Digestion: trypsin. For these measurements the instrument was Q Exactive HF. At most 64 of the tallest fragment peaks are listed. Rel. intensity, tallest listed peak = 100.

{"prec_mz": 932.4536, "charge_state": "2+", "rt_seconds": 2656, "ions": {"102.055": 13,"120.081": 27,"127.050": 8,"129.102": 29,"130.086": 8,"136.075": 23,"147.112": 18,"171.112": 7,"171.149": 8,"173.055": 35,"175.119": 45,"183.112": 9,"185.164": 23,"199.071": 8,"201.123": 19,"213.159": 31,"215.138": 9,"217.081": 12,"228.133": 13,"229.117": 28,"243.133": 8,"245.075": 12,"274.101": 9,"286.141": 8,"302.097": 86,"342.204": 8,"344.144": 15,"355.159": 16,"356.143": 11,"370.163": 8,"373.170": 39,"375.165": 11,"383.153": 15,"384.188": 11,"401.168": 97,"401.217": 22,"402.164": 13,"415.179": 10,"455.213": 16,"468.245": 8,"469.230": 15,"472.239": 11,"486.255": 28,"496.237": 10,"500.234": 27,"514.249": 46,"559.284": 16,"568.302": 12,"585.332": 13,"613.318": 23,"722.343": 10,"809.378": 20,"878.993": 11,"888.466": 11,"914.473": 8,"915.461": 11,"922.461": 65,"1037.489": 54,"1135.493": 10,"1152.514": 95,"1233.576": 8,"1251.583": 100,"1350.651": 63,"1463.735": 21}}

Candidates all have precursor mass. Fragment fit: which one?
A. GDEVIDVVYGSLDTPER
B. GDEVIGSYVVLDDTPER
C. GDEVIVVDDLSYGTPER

Which one? C, GDEVIVVDDLSYGTPER.

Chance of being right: 99%
What each peak is: 175.119 y1 | 401.217 y3 | 559.284 y5 | 722.343 y6 | 809.378 y7 | 922.461 y8 | 1037.489 y9 | 1152.514 y10 | 1251.583 y11 | 1350.651 y12 | 1463.735 y13 | 173.055 b2 | 302.097 b3 | 401.168 b4 | 514.249 b5 | 613.318 b6 | 384.188 y3-NH3 | 1135.493 y10-NH3 | 1233.576 y11-H2O | 383.153 b4-H2O | 496.237 b5-H2O | 274.101 a3 | 373.170 a4 | 486.255 a5 | 183.112 int(LS-H2O) | 185.164 int(VI-CO) | 201.123 int(LS) | 213.159 int(VI) | 217.081 int(DE-CO) | 229.117 int(EV) | 245.075 int(DE) | 342.204 int(EVI) | 344.144 int(DEV) | 102.055 E immonium | 136.075 Y immonium